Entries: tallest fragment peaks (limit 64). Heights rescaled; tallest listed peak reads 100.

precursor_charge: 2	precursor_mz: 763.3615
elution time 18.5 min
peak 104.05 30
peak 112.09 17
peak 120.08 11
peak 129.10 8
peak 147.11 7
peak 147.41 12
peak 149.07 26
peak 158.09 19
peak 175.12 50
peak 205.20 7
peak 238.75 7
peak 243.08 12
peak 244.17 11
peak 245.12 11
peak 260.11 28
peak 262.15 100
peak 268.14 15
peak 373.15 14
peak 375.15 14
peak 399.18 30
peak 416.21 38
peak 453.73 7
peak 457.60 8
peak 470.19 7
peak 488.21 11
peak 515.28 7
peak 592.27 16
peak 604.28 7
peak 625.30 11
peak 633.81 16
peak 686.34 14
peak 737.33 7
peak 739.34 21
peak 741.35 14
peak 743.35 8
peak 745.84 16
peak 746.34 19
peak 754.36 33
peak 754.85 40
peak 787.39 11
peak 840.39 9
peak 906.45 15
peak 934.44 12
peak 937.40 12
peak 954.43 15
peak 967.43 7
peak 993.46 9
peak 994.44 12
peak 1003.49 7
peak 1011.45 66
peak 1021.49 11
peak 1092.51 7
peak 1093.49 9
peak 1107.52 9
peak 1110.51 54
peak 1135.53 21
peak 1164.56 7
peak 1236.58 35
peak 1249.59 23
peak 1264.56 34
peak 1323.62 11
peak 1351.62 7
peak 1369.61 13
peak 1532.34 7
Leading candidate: MQRVGNTFSNESR
Confidence: 99%
Modified residues: none; Chemical formula: C61H100N22O22S; Calculated mass: 1524.7103 Da; Precursor mass error: -1.2 ppm; Explained intensity: 71%; Cleavages seen: 11 of 12; Residues the ladder does not order: M1-Q2
Ions assigned: 104.05 immonium M, 112.09 immonium R-NH3, 120.08 immonium F, 158.09 y1-NH3, 175.12 y1, 243.08 b2-NH3, 245.12 y2-NH3, 260.11 b2, 262.15 y2, 399.18 b3-NH3, 416.21 b3, 488.21 y4-NH3, 515.28 b4, 592.27 y5, 625.30 y11-NH3²⁺, 633.81 y11²⁺, 686.34 b6, 739.34 y6, 754.36 precursor-H2O²⁺, 754.85 precursor-NH3²⁺, 787.39 b7, 840.39 y7, 937.40 y8-NH3, 954.43 y8, 1011.45 y9, 1021.49 b9, 1092.51 y10-H2O, 1093.49 y10-NH3, 1110.51 y10, 1135.53 b10, 1236.58 a11, 1249.59 y11-NH3, 1264.56 b11

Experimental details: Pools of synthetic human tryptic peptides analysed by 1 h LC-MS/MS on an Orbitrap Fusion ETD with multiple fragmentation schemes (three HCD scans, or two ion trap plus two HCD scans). Sample details: run type: standard. Peptides were fragmented with HCD. Origin: chemical peptide synthesis.